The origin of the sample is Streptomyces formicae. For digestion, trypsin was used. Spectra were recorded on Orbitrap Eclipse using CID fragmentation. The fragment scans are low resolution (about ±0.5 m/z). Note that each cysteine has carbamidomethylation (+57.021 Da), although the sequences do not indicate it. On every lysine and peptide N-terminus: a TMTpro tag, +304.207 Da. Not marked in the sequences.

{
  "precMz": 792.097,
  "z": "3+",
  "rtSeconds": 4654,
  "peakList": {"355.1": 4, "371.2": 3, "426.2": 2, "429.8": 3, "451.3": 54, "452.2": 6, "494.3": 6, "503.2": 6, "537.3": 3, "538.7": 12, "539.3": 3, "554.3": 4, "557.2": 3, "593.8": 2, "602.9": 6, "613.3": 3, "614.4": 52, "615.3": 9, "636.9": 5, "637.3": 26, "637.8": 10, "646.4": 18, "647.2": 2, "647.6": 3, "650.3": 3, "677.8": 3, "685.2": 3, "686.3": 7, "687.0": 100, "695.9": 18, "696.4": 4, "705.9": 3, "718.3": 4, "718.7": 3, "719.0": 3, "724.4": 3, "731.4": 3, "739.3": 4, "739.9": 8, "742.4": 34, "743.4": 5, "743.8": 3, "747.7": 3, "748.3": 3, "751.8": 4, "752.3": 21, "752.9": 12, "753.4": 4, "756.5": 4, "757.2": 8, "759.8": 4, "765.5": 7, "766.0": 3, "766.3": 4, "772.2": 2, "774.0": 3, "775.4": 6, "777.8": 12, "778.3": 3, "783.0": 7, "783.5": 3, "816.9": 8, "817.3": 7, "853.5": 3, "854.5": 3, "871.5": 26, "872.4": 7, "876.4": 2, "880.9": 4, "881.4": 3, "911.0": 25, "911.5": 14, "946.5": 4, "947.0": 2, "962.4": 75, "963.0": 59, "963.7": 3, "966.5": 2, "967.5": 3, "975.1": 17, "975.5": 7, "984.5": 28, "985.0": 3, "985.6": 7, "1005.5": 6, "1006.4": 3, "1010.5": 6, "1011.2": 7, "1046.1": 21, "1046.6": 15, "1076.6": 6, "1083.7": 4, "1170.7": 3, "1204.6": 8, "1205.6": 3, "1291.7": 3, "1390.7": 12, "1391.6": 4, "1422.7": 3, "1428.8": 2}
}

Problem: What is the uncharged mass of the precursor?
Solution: The value is 2373.269 Da, the product of (m/z − 1.00728) and 3.

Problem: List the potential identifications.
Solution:
#1 AEAAQTEAQSVLEQYK	very high, 99%

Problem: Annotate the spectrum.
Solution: 451.3 is y1 | 452.2 is y1 iso1 | 538.7 is b8++ | 602.9 is b9++ | 614.4 is y2 | 615.3 is y2 iso1 | 637.3 is b10-H2O++ | 646.4 is b10++ | 687.0 is b11-H2O++ | 695.9 is b11++ | 724.4 is y3-H2O | 742.4 is y3 | 752.3 is b12++ | 775.4 is b5 | 816.9 is b13++ | 854.5 is y4-NH3 | 871.5 is y4 | 872.4 is y4 iso1 | 876.4 is b6 | 962.4 is b15++ | 966.5 is y5-H2O | 967.5 is y5-NH3 | 984.5 is y5 | 1005.5 is b7 | 1006.4 is b7 iso1 | 1076.6 is b8 | 1083.7 is y6 | 1170.7 is y7 | 1204.6 is b9 | 1205.6 is b9 iso1 | 1291.7 is b10 | 1390.7 is b11 | 1391.6 is b11 iso1

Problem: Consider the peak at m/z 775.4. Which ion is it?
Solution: Assignment for m/z 775.4: b5, i.e. the first 5 residues (AEAAQ), charge 1+.

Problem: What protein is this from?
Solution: ATP synthase subunit b (atpF, A0A291QGD3), residues 64 to 79.

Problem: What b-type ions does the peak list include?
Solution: b5, b6, b7, b8, b9, b10, b11, b12, b13 and b15.